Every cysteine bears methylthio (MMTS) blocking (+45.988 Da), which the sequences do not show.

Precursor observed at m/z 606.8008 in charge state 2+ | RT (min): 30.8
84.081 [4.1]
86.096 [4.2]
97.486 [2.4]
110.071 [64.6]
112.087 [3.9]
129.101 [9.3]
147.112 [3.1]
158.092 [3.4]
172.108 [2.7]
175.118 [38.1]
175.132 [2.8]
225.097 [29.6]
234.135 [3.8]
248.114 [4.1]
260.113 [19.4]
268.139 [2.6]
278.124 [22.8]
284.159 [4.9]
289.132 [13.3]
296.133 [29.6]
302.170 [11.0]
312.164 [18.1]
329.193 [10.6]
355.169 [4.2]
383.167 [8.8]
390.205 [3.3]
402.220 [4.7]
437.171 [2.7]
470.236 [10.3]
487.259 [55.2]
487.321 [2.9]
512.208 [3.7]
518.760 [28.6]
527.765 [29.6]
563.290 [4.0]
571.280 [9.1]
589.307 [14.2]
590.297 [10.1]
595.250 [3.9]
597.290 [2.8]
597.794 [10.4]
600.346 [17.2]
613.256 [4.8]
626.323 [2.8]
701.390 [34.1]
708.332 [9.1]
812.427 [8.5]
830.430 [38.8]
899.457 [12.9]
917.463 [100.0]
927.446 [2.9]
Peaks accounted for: 86.096 [L/I immonium], 110.071 [H immonium], 112.087 [R-NH3 immonium], 158.092 [y1-NH3], 175.118 [y1], 225.097 [int(SH)], 268.139 [a3], 278.124 [b3-H2O], 296.133 [b3], 355.169 [a4], 383.167 [b4], 390.205 [y3], 470.236 [y4-NH3], 487.259 [y4], 512.208 [b5], 518.760 [y9-H2O++], 527.765 [y9++], 571.280 [y10++], 595.250 [b6-H2O], 597.794 [precursor-H2O++], 600.346 [y5], 613.256 [b6], 701.390 [y6], 708.332 [b7-H2O], 812.427 [y7-H2O], 830.430 [y7], 899.457 [y8-H2O], 917.463 [y8]
Best candidate: ASHSETLPSQR
Assignment confidence: 0.99
Lower-ranked matches: none
Modifications: none
Molecular formula: C49H81N17O19
Explained intensity: 79%
Cleavages seen: 9 of 10
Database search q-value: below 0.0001
Source protein: UBX domain-containing protein 2 (UBX2, Q04228)
Precursor neutral mass: 1211.587 Da
Stretches of unproven order: S9-Q10

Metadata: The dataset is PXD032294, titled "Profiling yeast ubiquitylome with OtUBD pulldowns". The sample under study is from Saccharomyces cerevisiae. Recorded for this sample: material: whole cell lysate, affinity pulldown eluate; medium: YPD; time: mid-exponential phase. The digestion used trypsin. Mass spectrometer used: Q Exactive.